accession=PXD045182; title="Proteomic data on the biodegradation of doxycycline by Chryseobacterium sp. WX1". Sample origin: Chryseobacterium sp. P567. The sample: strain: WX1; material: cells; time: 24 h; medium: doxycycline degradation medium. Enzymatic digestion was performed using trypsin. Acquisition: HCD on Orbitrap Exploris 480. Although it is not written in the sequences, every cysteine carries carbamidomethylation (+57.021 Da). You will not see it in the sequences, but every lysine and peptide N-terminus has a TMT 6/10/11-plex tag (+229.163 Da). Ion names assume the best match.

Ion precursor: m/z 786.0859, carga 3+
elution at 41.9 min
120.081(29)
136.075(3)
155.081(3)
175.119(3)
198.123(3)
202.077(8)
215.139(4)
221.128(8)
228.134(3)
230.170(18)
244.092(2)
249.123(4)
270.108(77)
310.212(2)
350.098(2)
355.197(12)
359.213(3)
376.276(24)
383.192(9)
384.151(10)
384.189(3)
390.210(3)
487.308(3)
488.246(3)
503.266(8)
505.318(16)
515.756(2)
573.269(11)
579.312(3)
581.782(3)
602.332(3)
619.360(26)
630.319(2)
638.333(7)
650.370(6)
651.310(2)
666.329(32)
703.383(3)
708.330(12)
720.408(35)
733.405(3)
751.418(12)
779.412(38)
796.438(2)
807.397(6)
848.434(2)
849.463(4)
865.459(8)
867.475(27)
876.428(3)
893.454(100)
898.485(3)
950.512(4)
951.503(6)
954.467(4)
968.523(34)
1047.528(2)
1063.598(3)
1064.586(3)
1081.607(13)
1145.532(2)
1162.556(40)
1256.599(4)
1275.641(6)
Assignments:
120.081 imm. F
136.075 imm. Y
155.081 internal PG
215.139 internal LT
221.128 internal TF-CO
228.134 internal LN
230.170 intact tag
244.092 internal NE
249.123 internal TF
270.108 internal PGD
359.213 b1
376.276 y1
383.192 internal PGDI
384.151 internal NPGD
487.308 y2-H2O
488.246 internal YLNP
503.266 b3
505.318 y2
602.332 y3-NH3
619.360 y3
638.333 a4
666.329 b4
703.383 y4-NH3
720.408 y4
751.418 a5
779.412 b5
849.463 y5-H2O
865.459 a6
867.475 y5
876.428 b6-NH3
893.454 b6
950.512 y6-H2O
951.503 y6-NH3
968.523 y6
1047.528 b8
1063.598 y7-H2O
1064.586 y7-NH3
1081.607 y7
1145.532 b9-NH3
1162.556 b9
1275.641 b10
Candidate: EGSYLNPGDILTFTNEK
Posterior probability: 0.99
Modified residues: only the fixed ones | Formula: C100[13C]8H168N22[15N]2O34 | Theoretical neutral mass: 2355.2364 Da | Mass error: -0.2 ppm | Explained intensity: 86% | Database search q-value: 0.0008 | Neutral mass: 2355.236 Da